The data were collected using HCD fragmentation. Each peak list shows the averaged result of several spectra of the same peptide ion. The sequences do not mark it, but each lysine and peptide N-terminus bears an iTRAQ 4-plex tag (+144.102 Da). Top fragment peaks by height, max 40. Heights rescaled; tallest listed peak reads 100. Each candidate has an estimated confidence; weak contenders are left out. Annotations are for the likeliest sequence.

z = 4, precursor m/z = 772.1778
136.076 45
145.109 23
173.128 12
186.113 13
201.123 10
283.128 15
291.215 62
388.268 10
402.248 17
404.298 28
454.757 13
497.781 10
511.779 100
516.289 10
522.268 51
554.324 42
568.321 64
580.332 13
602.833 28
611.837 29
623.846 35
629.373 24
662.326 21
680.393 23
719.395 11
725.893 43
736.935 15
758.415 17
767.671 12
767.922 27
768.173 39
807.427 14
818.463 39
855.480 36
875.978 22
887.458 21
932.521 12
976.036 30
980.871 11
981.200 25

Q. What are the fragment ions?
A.
402.248: y3 +NLR
516.289: y4 +N
629.373: y5 +L
758.415: y6 +E
887.458: y7 +E
580.332: y8^2+ +K
623.846: y9^2+ +S
680.393: y10^2+ +L
736.935: y11^2+ +L
818.463: y12^2+ +Y
875.978: y13^2+ +D
932.521: y14^2+ +L
976.036: y15^2+ +S
855.480: y19^3+
522.268: b3 +YVD
454.757: b5^2+ +KN
511.779: b6^2+ +N
568.321: b7^2+ +L
611.837: b8^2+ +S
725.893: b10^2+ +LD
807.427: b11^2+ +Y
602.833: b8-H2O^2+
767.671: precursor-H2O^4+
767.922: precursor-NH3^4+
173.128: internal-LS-CO
201.123: internal-LS
136.076: immonium Y
145.109: intact tag
768.173: precursor-NH3^4+ iso1

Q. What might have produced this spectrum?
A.
  YVDKNNLSLDYLLSKEELNNLR - 99%

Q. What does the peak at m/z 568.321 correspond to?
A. Peak m/z 568.321 -> b7^2+: the first 7 residues (YVDKNNL), charge 2+.